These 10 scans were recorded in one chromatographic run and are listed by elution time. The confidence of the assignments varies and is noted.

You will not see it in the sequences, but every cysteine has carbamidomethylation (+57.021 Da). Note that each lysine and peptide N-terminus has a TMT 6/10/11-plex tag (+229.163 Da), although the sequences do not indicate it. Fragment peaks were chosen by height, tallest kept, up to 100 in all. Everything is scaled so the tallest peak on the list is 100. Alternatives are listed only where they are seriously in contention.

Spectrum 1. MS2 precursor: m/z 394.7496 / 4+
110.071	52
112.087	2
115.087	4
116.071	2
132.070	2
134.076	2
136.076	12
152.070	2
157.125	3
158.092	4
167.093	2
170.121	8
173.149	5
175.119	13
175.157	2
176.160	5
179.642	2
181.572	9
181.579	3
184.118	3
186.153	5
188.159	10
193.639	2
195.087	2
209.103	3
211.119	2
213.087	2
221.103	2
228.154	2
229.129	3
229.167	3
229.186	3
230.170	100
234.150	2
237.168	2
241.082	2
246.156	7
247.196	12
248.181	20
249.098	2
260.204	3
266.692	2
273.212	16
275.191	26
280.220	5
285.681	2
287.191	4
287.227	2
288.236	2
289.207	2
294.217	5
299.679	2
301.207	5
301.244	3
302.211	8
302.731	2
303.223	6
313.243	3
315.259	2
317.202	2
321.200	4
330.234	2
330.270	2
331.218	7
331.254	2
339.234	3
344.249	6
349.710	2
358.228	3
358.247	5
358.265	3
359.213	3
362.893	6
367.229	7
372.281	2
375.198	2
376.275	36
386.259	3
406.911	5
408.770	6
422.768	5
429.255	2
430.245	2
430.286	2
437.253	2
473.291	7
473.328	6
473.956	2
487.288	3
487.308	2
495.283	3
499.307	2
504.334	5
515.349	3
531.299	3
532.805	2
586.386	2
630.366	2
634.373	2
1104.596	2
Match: KQEEARK 90%
Calculated mass: 1574.9713 Da
Mass error: -1.3 ppm
Explained intensity: 30%
Backbone bonds with an ion: 6 of 6
Stretches of unproven order: none
Annotated peaks: 112.087: imm R-NH3 | 230.170: tag ion | 266.692: y2++ | 294.217: b1++ | 302.211: y3++ | 358.247: b2++ | 358.265: y1-H2O | 376.275: y1 | 422.768: b3++ | 487.288: b4++ | 495.283: y6++ | 515.349: y2-NH3 | 586.386: y3-NH3

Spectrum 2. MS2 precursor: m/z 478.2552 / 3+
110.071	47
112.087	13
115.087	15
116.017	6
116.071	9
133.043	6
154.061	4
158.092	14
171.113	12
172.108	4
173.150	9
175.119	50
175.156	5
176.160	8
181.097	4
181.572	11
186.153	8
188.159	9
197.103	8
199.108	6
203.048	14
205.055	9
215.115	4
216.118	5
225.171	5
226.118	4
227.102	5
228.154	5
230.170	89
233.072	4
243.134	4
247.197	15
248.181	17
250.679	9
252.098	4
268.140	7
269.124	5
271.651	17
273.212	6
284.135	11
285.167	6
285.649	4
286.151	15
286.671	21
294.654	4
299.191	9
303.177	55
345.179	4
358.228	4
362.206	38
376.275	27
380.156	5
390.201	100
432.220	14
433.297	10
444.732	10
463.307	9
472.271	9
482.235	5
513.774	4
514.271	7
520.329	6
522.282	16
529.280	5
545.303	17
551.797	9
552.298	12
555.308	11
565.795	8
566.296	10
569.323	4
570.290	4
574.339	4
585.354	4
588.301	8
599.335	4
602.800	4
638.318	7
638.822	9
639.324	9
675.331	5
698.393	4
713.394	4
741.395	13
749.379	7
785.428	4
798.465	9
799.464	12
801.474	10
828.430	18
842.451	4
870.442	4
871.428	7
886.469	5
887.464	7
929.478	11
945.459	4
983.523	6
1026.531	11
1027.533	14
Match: CPTSGRLEQR 99%
Calculated mass: 1431.7455 Da
Mass error: -1.2 ppm
Explained intensity: 49%
Backbone bonds with an ion: 7 of 9
Stretches of unproven order: P2-T3, G5-R6
Annotated peaks: 112.087: imm R-NH3 | 133.043: imm C(cam) | 158.092: y1-NH3 | 175.119: y1 | 230.170: tag ion | 285.167: y2-H2O | 286.151: y2-NH3 | 303.177: y2 | 362.206: a1 | 390.201: b1 | 432.220: y3 | 444.732: b6++ | 513.774: y9-NH3++ | 522.282: y9++ | 545.303: y4 | 565.795: b8++ | 566.296: b8++ iso1 | 570.290: b3-H2O | 588.301: b3 | 675.331: b4 | 741.395: y6-NH3 | 828.430: y7-NH3 | 870.442: b6-H2O | 871.428: b6-NH3 | 929.478: y8-NH3 | 983.523: b7-H2O | 1026.531: y9-NH3 | 1027.533: y9-NH3 iso1

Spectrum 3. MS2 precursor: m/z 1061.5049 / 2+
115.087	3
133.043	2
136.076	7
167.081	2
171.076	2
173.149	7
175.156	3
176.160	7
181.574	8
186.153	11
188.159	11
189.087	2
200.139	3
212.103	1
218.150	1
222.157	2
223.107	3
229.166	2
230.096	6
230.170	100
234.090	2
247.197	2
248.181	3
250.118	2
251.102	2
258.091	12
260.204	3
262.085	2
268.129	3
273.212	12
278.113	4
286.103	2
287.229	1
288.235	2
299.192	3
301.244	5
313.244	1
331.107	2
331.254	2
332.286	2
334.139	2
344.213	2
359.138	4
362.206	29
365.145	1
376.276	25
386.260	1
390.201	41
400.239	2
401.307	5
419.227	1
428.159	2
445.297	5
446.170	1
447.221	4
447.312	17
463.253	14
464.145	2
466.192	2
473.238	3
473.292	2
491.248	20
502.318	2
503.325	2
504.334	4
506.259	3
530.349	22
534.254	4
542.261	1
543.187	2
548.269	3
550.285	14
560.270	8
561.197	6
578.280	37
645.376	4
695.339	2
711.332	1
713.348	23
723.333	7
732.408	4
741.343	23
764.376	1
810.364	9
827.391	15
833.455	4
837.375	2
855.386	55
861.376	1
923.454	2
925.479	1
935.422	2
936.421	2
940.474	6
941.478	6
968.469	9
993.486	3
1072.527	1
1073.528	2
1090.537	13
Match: CTSYNIPCTSDM[+15.9949]AK 99%
Calculated mass: 2120.9946 Da
Mass error: +0.3 ppm
Explained intensity: 76%
Backbone bonds with an ion: 8 of 13
Stretches of unproven order: P7-M12
Annotated peaks: 133.043: imm C(cam) | 136.076: imm Y | 171.076: internal-TS-H2O | 189.087: internal-TS | 223.107: internal-SY-CO | 230.096: internal-PC-CO | 230.170: tag ion | 234.090: internal-CT-CO | 250.118: internal-YN-CO | 251.102: internal-SY | 258.091: internal-PC | 262.085: internal-CT | 278.113: internal-YN | 359.138: internal-PCT | 362.206: a1 | 365.145: internal-SYN | 376.276: y1 | 390.201: b1 | 446.170: internal-PCTS | 447.312: y2 | 463.253: a2 | 464.145: internal-CTSD | 466.192: internal-TSYN | 473.238: b2-H2O | 491.248: b2 | 530.349: y3-CH4SO | 550.285: a3 | 560.270: b3-H2O | 561.197: internal-PCTSD | 578.280: b3 | 645.376: y4-CH4SO | 713.348: a4 | 723.333: b4-H2O | 732.408: y5-CH4SO | 741.343: b4 | 827.391: a5 | 833.455: y6-CH4SO | 837.375: b5-H2O | 855.386: b5 | 940.474: a6 | 941.478: a6 iso1 | 968.469: b6 | 993.486: y7-CH4SO | 1090.537: y8-CH4SO

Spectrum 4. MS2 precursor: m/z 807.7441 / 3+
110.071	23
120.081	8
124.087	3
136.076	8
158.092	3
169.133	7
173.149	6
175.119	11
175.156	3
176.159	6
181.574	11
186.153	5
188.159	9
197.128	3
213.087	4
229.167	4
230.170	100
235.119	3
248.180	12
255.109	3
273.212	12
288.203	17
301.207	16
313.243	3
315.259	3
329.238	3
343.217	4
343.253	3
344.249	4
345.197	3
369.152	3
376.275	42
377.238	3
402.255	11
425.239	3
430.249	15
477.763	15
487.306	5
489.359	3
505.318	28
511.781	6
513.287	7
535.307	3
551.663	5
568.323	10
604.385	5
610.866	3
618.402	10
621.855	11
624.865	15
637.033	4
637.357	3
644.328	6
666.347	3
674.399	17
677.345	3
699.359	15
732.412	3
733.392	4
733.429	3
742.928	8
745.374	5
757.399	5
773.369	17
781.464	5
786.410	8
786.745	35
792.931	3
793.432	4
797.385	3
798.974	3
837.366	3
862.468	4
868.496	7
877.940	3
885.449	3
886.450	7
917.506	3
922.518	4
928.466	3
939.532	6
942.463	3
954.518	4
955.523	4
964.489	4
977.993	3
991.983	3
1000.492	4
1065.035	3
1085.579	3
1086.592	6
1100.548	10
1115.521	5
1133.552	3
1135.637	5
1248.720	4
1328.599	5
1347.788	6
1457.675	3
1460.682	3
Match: AEMM[+15.9949]ELNDRFASYIEK 55%; alternatively AEM[+15.9949]MELNDRFASYIEK 40%
Annotated peaks under the best match: 120.081: imm F | 136.076: imm Y | 230.170: tag ion | 273.212: a1 | 301.207: b1 | 376.275: y1 | 402.255: a2 | 430.249: b2 | 487.306: y2-H2O | 505.318: y2 | 618.402: y3 | 621.855: y8++ | 644.328: b4-CH4SO | 773.369: b5-CH4SO | 781.464: y4 | 786.410: p-CH4SO+++ | 792.931: y11++ | 793.432: y11++ iso1 | 837.366: b5 | 868.496: y5 | 886.450: b6-CH4SO | 939.532: y6 | 1000.492: b7-CH4SO | 1086.592: y7 | 1115.521: b8-CH4SO

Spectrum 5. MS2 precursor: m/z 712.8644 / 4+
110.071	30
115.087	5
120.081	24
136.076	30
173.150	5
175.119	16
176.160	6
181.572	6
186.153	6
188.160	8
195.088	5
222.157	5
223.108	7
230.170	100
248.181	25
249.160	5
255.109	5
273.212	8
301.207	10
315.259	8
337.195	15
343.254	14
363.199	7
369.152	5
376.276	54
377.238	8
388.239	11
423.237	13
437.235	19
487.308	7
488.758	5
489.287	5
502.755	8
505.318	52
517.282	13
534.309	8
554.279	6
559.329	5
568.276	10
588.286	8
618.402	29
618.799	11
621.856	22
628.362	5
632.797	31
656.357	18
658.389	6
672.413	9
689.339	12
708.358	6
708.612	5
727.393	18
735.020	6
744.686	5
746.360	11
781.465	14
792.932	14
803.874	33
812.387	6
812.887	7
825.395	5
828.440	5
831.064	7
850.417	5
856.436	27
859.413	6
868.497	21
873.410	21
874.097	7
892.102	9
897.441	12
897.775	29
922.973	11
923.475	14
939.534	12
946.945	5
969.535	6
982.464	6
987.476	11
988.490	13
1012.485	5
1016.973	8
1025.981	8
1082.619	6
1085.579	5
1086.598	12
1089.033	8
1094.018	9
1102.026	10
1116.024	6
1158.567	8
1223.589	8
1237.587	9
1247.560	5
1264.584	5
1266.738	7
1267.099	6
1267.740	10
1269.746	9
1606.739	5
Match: ASERAEMMELNDRFASYIEK 99%
Calculated mass: 2847.4301 Da
Mass error: -0.6 ppm
Explained intensity: 62%
Backbone bonds with an ion: 18 of 19
Stretches of unproven order: A5-E6
Annotated peaks: 120.081: imm F | 136.076: imm Y | 230.170: tag ion | 273.212: a1 | 301.207: b1 | 337.195: b4++ | 376.276: y1 | 388.239: b2 | 437.235: b6++ | 487.308: y2-H2O | 489.287: a3 | 502.755: b7++ | 505.318: y2 | 517.282: b3 | 568.276: b8++ | 588.286: b13+++ | 618.402: y3 | 621.856: y8++ | 632.797: b9++ | 656.357: b4-NH3 | 689.339: b10++ | 708.358: p-H2O++++ | 708.612: p-NH3++++ | 727.393: b5-NH3 | 746.360: b11++ | 781.465: y4 | 792.932: y11++ | 803.874: b12++ | 856.436: b6-NH3 | 868.497: y5 | 873.410: b13-NH3++ | 922.973: y13++ | 923.475: y13++ iso1 | 939.534: y6 | 946.945: b14-NH3++ | 982.464: b15-NH3++ | 987.476: b7-NH3 | 988.490: y14++ | 1025.981: b16-NH3++ | 1086.598: y7 | 1116.024: b17++ | 1247.560: b9-NH3 | 1264.584: b9 | 1606.739: b12

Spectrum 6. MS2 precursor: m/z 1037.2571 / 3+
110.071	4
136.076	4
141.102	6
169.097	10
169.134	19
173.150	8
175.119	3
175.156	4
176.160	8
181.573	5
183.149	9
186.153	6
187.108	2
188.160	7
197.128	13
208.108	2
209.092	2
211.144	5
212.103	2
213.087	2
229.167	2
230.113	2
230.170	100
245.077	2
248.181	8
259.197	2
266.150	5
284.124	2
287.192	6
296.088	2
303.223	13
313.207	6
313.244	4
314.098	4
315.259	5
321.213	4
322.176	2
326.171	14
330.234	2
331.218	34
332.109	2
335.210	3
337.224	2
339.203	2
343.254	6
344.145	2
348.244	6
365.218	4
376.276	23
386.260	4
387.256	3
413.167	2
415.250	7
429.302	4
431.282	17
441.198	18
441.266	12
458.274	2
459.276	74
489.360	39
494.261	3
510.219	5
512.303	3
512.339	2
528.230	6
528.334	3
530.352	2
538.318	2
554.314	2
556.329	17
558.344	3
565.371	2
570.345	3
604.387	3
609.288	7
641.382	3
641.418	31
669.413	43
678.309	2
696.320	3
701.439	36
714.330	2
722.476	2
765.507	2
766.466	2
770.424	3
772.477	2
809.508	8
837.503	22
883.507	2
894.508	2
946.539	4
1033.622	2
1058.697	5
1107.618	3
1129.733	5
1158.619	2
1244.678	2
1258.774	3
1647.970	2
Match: TQPIPAPVEDSVSSTIEAKPDLK 99%
Calculated mass: 3108.7527 Da
Mass error: -1.0 ppm
Explained intensity: 78%
Backbone bonds with an ion: 14 of 22
Stretches of unproven order: P7-V8, E9-I16
Annotated peaks: 141.102: internal-PA-CO | 169.097: internal-PA | 169.134: internal-PV-CO | 183.149: internal-PI-CO | 187.108: internal-SV | 197.128: internal-PV | 211.144: internal-PI | 213.087: internal-PD | 230.170: tag ion | 245.077: internal-ED | 266.150: internal-PAP | 303.223: a1 | 314.098: internal-EDS-H2O | 326.171: internal-PVE | 331.218: b1 | 332.109: internal-EDS | 339.203: internal-QPI | 344.145: internal-VED | 365.218: internal-PAPV | 376.276: y1 | 429.302: internal-AK | 431.282: a2 | 441.198: internal-PVED | 441.266: b2-H2O | 459.276: b2 | 489.360: y2 | 494.261: internal-PAPVE | 528.230: internal-PVEDS | 528.334: a3 | 538.318: b3-H2O | 556.329: b3 | 558.344: internal-EAK | 565.371: y6++ | 570.345: internal-KPD | 604.387: y3 | 609.288: internal-PAPVED | 641.382: internal-AKPD | 641.418: a4 | 669.413: b4 | 701.439: y4 | 766.466: b5 | 809.508: a6 | 837.503: b6 | 1033.622: b8 | 1058.697: y5 | 1129.733: y6 | 1244.678: b20-H2O++ | 1258.774: y7

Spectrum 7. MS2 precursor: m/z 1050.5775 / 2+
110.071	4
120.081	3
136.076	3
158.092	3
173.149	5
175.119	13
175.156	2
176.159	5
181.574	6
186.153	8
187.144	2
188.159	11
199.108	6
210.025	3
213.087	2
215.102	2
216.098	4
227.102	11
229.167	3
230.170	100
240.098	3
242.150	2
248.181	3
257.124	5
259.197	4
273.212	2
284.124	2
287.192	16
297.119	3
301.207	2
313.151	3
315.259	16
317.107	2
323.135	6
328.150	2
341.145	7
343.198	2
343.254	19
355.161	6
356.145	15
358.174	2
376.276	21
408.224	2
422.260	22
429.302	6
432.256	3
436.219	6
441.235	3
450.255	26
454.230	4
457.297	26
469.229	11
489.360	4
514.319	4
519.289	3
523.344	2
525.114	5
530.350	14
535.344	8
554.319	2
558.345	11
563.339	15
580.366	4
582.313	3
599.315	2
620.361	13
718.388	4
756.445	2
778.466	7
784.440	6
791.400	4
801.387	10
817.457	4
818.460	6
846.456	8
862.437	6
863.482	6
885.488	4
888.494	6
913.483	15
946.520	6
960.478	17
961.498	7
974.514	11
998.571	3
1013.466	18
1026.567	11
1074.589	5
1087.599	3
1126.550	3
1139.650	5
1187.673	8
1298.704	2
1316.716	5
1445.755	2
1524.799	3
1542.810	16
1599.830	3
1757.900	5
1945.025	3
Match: LNTPEELIVAGSQSGSIR 99%
Calculated mass: 2099.1425 Da
Mass error: -1.0 ppm
Explained intensity: 47%
Backbone bonds with an ion: 13 of 17
Stretches of unproven order: G11-Q13, G15-I17
Annotated peaks: 158.092: y1-NH3 | 175.119: y1 | 216.098: internal-AGS | 230.170: tag ion | 313.151: internal-NTP | 315.259: a1 | 328.150: internal-TPE | 343.254: b1 | 356.145: internal-PEE | 429.302: a2 | 432.256: y4 | 457.297: b2 | 469.229: internal-PEEL | 519.289: y5 | 530.350: a3 | 558.345: b3 | 582.313: internal-PEELI | 756.445: a5 | 784.440: b5 | 791.400: y8 | 862.437: y9 | 885.488: a6 | 913.483: b6 | 961.498: y10 | 998.571: a7 | 1026.567: b7 | 1074.589: y11 | 1139.650: b8 | 1187.673: y12 | 1298.704: y13-H2O | 1316.716: y13 | 1445.755: y14 | 1524.799: y15-H2O | 1542.810: y15 | 1757.900: y17

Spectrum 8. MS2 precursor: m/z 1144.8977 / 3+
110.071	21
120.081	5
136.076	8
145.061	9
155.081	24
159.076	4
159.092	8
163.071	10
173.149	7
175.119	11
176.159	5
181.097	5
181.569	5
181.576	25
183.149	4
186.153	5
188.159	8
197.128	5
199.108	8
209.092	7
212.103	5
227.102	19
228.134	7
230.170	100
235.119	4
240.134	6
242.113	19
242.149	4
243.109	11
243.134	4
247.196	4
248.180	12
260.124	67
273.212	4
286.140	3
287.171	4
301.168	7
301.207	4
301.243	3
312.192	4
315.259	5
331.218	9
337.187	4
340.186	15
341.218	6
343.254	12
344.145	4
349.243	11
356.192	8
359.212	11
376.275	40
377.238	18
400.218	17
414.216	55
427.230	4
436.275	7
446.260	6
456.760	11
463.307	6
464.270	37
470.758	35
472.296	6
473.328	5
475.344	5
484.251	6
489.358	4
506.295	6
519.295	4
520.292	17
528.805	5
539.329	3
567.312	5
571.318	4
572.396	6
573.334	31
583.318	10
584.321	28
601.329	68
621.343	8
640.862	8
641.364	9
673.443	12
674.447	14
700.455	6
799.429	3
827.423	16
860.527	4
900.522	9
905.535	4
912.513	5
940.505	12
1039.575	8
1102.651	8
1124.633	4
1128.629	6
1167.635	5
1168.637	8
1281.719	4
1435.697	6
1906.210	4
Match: FSHPEIVQLVSELETERNASM[+15.9949]ATASAEPGS 90%
Calculated mass: 3431.6718 Da
Mass error: -0.1 ppm
Explained intensity: 63%
Backbone bonds with an ion: 10 of 29
Stretches of unproven order: P4-E5, V10-E27, G29-S30
Annotated peaks: 110.071: imm H | 120.081: imm F | 145.061: y2-H2O | 155.081: internal-PG | 159.076: internal-AS | 163.071: y2 | 199.108: internal-PE-CO | 209.092: internal-PE-H2O | 227.102: internal-PE | 228.134: internal-VQ | 230.170: tag ion | 235.119: internal-HP | 242.113: y3-H2O | 242.149: internal-QL | 243.134: internal-EI | 260.124: y3 | 301.168: b3++ | 340.186: internal-PEI | 341.218: internal-IVQ | 349.243: a1 | 377.238: b1 | 414.216: b5++ | 436.275: a2 | 446.260: b2-H2O | 464.270: b2 | 470.758: b6++ | 520.292: b7++ | 567.312: internal-PEIVQ | 573.334: a3 | 583.318: b3-H2O | 584.321: b8++ | 601.329: b3 | 640.862: b9++ | 641.364: b9++ iso1 | 799.429: a5 | 827.423: b5 | 912.513: a6 | 940.505: b6 | 1039.575: b7 | 1167.635: b8 | 1168.637: b8 iso1

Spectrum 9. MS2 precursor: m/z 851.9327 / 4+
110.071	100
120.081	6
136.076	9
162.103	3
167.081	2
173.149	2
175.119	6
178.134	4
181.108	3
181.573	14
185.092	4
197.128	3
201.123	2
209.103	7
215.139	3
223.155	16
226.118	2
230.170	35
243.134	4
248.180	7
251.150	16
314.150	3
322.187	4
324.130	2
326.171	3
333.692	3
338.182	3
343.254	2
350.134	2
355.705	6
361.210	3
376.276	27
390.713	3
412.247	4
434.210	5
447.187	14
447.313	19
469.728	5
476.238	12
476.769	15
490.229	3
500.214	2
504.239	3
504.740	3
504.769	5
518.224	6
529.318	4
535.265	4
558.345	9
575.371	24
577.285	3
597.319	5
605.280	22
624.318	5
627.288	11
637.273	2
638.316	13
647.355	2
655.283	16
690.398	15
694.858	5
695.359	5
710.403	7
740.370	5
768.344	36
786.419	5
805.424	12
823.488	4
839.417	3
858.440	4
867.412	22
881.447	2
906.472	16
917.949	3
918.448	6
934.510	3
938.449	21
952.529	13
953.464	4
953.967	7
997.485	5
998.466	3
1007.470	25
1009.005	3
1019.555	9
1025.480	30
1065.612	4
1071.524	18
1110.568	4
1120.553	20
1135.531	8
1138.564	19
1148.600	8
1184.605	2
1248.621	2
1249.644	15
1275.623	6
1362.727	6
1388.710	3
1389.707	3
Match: MDEYVASLHLPSFDAHLTELTDDQAK 99%
Calculated mass: 3403.7012 Da
Mass error: +0.2 ppm
Explained intensity: 77%
Backbone bonds with an ion: 22 of 25
Stretches of unproven order: P11-D14
Annotated peaks: 110.071: imm H | 120.081: imm F | 136.076: imm Y | 167.081: internal-PS-H2O | 181.108: internal-AH-CO | 185.092: internal-PS | 197.128: internal-LT-H2O | 201.123: internal-SL | 209.103: internal-AH | 215.139: internal-LT | 223.155: internal-LH-CO | 230.170: tag ion | 243.134: internal-EL | 251.150: internal-LH | 322.187: internal-AHL | 324.130: internal-DAH | 338.182: internal-SLH | 350.134: internal-SFD | 361.210: b1 | 376.276: y1 | 447.187: internal-PSFD | 447.313: y2 | 476.238: b2 | 518.224: internal-PSFDA | 558.345: y3-NH3 | 575.371: y3 | 577.285: a3 | 605.280: b3 | 638.316: b9++ | 655.283: internal-PSFDAH | 690.398: y4 | 694.858: b10++ | 695.359: b10++ iso1 | 768.344: b4 | 805.424: y5 | 839.417: a5 | 867.412: b5 | 906.472: y6 | 917.949: b14++ | 918.448: b14++ iso1 | 938.449: b6 | 953.464: b15++ | 953.967: b15++ iso1 | 997.485: a7 | 1007.470: b7-H2O | 1009.005: y16++ | 1019.555: y7 | 1025.480: b7 | 1110.568: a8 | 1120.553: b8-H2O | 1138.564: b8 | 1148.600: y8 | 1249.644: y9 | 1275.623: b9 | 1362.727: y10 | 1388.710: b10 | 1389.707: b10 iso1

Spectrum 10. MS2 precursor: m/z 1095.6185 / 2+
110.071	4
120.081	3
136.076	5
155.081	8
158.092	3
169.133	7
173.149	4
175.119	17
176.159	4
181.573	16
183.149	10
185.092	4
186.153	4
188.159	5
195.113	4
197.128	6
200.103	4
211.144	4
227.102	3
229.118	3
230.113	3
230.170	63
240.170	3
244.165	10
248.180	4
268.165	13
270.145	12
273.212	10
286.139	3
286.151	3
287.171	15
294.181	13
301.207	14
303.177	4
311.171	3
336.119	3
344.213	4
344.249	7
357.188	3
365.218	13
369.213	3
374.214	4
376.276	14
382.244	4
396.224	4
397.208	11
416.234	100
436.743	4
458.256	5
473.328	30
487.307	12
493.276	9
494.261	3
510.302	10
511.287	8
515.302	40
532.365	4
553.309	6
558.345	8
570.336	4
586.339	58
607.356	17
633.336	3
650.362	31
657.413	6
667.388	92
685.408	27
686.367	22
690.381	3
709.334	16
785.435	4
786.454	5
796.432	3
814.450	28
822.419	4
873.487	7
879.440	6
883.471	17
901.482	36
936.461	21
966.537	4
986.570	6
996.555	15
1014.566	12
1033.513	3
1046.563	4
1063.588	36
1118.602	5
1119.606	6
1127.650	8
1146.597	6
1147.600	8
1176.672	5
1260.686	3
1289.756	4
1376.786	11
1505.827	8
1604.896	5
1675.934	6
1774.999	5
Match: ADVAVESLIPGLEPPVAQR 99%
Calculated mass: 2189.2259 Da
Mass error: -1.6 ppm
Explained intensity: 72%
Backbone bonds with an ion: 16 of 18
Stretches of unproven order: G11-L12, P15-V16
Annotated peaks: 155.081: internal-PG | 158.092: y1-NH3 | 169.133: internal-PV-CO | 175.119: y1 | 183.149: internal-IP-CO | 195.113: internal-PP | 197.128: internal-PV | 200.103: internal-AQ | 211.144: internal-IP | 227.102: internal-EP | 229.118: internal-VE | 230.170: tag ion | 268.165: internal-IPG | 273.212: a1 | 286.139: internal-DVA | 286.151: y2-NH3 | 294.181: internal-PPV | 301.207: b1 | 303.177: y2 | 357.188: y3-NH3 | 365.218: internal-PPVA | 374.214: y3 | 396.224: internal-PVAQ | 397.208: internal-PGLE | 416.234: b2 | 487.307: a3 | 493.276: internal-PPVAQ | 494.261: internal-PGLEP | 515.302: b3 | 553.309: y5-NH3 | 558.345: a4 | 570.336: y5 | 586.339: b4 | 650.362: y6-NH3 | 657.413: a5 | 667.388: y6 | 685.408: b5 | 786.454: a6 | 796.432: y7 | 814.450: b6 | 873.487: a7 | 883.471: b7-H2O | 901.482: b7 | 966.537: y9 | 986.570: a8 | 996.555: b8-H2O | 1014.566: b8 | 1046.563: y10-NH3 | 1063.588: y10 | 1127.650: b9 | 1176.672: y11 | 1289.756: y12 | 1376.786: y13 | 1505.827: y14 | 1604.896: y15 | 1675.934: y16 | 1774.999: y17

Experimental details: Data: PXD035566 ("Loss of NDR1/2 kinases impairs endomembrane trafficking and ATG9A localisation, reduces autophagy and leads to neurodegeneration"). Sample: Mus musculus. Sample details: strain: C57BL/6J background; material: hippocampus; time: postnatal day 20; extract: total proteome (phospho-enrichment flow-through), high-pH reversed-phase fraction; tmt mix: 5 control and 5 Ndr1/2 double knockout hippocampi; fraction: high-pH fraction 4. Protease used: trypsin. Fragmentation: HCD; instrument: Orbitrap Eclipse.